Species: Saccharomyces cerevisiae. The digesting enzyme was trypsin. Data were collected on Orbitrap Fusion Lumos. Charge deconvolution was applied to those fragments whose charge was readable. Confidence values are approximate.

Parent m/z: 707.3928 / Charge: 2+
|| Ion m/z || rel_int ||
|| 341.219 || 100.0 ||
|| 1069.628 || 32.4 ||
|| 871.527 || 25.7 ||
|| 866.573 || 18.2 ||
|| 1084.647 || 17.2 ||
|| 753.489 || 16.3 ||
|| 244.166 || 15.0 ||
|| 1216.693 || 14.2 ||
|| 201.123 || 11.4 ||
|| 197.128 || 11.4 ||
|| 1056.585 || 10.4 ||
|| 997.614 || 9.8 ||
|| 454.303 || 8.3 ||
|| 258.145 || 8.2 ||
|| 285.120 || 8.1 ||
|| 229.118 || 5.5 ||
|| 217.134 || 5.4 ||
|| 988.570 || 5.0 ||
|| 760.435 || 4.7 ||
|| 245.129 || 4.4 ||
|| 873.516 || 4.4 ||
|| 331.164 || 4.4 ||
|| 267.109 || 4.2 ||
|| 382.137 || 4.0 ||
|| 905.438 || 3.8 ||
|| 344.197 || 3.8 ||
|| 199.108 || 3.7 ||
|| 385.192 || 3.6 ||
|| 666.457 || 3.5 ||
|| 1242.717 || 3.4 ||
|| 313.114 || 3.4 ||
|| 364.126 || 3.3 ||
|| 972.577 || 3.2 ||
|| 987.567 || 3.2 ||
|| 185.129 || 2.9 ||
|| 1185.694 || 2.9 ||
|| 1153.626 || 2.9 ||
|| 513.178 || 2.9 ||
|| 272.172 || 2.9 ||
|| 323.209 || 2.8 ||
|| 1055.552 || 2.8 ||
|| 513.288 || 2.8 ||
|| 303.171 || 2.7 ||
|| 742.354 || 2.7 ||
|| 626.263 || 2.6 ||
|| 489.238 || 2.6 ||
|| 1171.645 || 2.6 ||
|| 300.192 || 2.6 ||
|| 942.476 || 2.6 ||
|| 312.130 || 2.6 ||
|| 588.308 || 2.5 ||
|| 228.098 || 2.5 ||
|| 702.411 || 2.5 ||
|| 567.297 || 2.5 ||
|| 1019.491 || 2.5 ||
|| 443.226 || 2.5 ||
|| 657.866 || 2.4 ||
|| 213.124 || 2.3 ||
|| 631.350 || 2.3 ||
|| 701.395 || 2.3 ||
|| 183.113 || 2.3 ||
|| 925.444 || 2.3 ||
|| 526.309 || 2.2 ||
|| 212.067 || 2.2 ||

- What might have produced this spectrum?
  GNGTSMISLVIPPK
Confidence: 99%

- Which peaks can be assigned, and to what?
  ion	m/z
y3	341.22
y8	866.57
y10	1084.65
y7	753.49
y2	244.17
int IS	201.12
y9	997.61
y4	454.30
y6	666.46
y12	1242.72
b4-NH3	313.11
y11	1185.69
y3-H2O	323.21
b11-H2O	1055.55
int SLV	300.19
b10-H2O	942.48
b4-H2O	312.13
int IS-H2O	183.11
b3-NH3	212.07

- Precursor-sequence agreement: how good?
  The m/z should be 707.3921 in theory, so the error is +0.9 ppm.

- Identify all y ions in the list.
  y2, y3, y4, y6, y7, y8, y9, y10, y11 and y12.